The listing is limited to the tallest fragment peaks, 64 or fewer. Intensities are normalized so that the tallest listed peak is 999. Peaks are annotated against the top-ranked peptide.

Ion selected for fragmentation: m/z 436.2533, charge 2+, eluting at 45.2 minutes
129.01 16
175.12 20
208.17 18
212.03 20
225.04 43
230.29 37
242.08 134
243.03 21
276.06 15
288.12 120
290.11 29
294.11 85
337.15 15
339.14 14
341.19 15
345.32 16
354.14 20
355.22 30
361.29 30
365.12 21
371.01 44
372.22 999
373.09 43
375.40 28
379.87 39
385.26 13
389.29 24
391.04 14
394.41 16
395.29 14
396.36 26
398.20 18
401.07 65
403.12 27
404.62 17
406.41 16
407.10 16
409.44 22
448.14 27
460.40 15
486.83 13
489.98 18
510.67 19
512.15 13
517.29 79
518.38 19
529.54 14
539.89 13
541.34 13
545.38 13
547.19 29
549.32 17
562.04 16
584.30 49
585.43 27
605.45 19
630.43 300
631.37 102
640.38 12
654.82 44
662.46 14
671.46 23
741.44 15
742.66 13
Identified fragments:
630.43	y5
242.08	b2
288.12	y2
631.37	y5 isotope
584.30	b5
225.04	b2-NH3
403.12	y3
175.12	y1
Peptide matches: {"IQNIDIR": "95%"}
Mods: none | Theoretical neutral mass: 870.4923 Da | Cleavages seen: 4 of 6 | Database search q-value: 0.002 | From protein: Apolipoprotein B (APOB, A0A8V0XV56) | Species: Gallus gallus | Precursor neutral mass: 870.492 Da | Termini: one end was not made by the enzyme

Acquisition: Source species: Gallus gallus. Sample conditions: strain: Lohmann Tradition laying hens; material: egg vitelline membrane; time: 28 days storage; treatment: storage at 20 °C. The enzyme used for digestion was trypsin. What were the spectra measured on? LTQ Orbitrap Velos. The fragment scans are low resolution (about ±0.5 m/z).